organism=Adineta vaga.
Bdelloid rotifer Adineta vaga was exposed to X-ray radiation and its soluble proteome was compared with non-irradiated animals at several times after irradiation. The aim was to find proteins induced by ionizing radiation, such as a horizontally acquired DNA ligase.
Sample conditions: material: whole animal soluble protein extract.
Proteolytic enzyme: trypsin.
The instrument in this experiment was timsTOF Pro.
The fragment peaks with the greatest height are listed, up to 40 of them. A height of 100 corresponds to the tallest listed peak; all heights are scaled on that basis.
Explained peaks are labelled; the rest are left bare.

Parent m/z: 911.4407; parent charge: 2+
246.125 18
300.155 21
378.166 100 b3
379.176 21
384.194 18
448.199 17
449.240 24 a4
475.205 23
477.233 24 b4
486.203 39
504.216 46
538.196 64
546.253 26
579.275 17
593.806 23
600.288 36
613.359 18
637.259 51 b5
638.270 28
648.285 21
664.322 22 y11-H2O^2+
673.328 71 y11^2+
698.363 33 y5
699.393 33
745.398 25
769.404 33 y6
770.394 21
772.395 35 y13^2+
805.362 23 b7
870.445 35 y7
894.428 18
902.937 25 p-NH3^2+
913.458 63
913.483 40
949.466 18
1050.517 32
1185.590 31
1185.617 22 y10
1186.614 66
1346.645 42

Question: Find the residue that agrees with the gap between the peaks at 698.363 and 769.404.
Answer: The spacing of 71.041 matches alanine (A), whose residue mass is 71.037.

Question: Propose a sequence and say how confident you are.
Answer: YDVVC[+57.0215]PAFTAWDLHK, probability 0.99

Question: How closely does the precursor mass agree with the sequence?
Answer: m/z calculated: 911.4351. Resulting error: +6.2 ppm.

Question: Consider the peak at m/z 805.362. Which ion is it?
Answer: m/z 805.362 is due to b7, that is, the first 7 residues (YDVVCPA), charge 1+.

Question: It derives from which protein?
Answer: Proline iminopeptidase (EDS130_LOCUS36820, A0A816DWI2, Adineta ricciae), residues 279 to 293.

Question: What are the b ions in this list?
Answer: b3, b4, b5 and b7.